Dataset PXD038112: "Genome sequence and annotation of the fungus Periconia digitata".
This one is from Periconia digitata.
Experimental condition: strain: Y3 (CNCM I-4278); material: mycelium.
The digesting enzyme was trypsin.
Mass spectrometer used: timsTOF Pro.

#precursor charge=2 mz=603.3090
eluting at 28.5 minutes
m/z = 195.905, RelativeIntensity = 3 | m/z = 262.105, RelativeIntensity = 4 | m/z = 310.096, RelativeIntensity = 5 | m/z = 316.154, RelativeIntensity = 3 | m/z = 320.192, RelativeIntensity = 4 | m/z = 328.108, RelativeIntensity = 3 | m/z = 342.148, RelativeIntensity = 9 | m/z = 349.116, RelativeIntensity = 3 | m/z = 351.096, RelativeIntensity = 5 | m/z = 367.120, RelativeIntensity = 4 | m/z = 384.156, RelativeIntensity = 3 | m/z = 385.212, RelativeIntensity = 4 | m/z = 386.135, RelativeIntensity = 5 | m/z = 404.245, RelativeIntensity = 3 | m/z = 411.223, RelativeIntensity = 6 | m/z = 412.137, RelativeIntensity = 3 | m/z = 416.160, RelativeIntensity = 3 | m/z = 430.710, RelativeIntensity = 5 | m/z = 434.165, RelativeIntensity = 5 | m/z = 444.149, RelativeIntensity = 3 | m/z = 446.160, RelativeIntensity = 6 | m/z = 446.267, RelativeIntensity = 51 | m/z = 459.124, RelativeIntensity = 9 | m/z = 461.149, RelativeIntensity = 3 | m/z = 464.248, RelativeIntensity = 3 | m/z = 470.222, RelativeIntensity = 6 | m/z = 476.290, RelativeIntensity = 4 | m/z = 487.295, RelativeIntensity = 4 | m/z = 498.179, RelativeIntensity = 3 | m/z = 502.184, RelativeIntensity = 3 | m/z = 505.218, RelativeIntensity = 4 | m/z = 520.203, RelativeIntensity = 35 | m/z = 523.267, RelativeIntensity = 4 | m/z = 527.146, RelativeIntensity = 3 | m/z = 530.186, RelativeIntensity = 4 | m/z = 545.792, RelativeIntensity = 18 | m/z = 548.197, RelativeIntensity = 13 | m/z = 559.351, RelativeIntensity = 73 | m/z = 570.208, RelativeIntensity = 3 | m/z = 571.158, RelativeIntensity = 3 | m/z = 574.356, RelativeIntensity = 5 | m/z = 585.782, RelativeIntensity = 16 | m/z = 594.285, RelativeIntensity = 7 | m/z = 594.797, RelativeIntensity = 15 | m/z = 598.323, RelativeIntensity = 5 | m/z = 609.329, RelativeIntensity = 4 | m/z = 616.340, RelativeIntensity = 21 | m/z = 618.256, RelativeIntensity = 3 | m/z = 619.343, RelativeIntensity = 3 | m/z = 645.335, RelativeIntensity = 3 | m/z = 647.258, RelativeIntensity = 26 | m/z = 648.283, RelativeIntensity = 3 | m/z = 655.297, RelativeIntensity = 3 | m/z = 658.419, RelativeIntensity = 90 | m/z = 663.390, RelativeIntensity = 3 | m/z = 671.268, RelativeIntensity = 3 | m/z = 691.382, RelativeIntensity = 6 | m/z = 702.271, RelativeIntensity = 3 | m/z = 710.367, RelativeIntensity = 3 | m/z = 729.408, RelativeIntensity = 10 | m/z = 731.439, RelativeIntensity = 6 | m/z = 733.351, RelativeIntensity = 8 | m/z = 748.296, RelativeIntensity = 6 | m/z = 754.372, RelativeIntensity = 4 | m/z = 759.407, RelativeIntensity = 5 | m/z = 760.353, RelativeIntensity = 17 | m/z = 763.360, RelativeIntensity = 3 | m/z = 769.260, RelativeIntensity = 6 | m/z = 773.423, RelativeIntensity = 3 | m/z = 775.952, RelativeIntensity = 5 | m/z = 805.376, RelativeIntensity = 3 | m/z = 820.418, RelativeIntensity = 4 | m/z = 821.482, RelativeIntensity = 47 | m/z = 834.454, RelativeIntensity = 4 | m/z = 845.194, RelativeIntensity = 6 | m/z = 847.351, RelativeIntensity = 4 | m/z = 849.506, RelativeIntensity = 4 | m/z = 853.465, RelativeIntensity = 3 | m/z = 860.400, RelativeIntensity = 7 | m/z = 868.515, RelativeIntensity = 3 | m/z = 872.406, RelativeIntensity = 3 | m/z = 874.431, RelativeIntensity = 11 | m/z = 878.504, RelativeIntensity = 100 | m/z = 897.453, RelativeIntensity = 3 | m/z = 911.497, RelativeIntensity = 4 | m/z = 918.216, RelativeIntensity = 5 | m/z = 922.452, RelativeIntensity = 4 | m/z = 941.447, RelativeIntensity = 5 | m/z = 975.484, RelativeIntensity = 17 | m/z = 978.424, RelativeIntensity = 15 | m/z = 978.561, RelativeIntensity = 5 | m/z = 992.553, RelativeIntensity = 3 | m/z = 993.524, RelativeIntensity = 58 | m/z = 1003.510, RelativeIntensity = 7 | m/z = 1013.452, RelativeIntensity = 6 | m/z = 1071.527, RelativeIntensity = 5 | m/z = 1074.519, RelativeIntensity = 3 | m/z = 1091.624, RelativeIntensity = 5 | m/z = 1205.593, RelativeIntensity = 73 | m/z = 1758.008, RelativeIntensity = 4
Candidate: DPDGYVIITGR
Confidence in the match: confident
Mods: none | Monoisotopic mass: 1204.6088 Da | Precursor error: -4.4 ppm | Share of listed intensity explained: 54% | Backbone bonds with an ion: 7 of 10 | Measured neutral mass: 1204.603 Da | Residues whose order the peaks leave open: I8-R11
Fragment ions:
b3-H2O 310.096
y3-NH3 316.154
b3 328.108
b4-H2O 367.120
y4 446.267
a5 520.203
b5-H2O 530.186
y10(2+) 545.792
b5 548.197
y5 559.351
parent-NH3(2+) 594.797
b6 647.258
y6 658.419
b7 760.353
y7 821.482
y8 878.504
y9 993.524